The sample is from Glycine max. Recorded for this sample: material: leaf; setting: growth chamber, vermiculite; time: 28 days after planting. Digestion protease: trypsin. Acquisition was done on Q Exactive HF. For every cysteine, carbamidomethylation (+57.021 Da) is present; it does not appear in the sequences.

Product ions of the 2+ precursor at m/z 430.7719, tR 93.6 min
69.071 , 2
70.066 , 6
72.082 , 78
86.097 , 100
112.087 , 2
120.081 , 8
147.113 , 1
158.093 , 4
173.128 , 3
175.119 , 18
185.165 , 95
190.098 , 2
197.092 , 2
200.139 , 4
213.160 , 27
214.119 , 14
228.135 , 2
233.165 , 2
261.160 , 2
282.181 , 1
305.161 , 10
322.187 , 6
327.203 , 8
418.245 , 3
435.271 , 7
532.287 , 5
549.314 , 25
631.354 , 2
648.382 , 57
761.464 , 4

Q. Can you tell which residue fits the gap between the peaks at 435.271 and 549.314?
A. Observed 114.043, residue mass 114.043, matched to asparagine (N).

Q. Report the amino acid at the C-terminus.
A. Arginine, i.e. R.

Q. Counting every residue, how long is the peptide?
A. 7 amino acid residues.

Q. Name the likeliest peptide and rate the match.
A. VIVNIFR
Conf.: confident

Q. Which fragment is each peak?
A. y1 (175.119), y2 (322.187), y3 (435.271), y4 (549.314), y5 (648.382), y6 (761.464), b2 (213.160), y1-17 (158.093), y2-17 (305.161), y3-17 (418.245), y4-17 (532.287), y5-17 (631.354), a2 (185.165), int NI-28 (200.139), int VN (214.119), int NI (228.135), int IF-28 (233.165), int IF (261.160), int IVN (327.203), Imm-V (72.082), Imm-L/I (86.097), Imm-R-17 (112.087), Imm-F (120.081)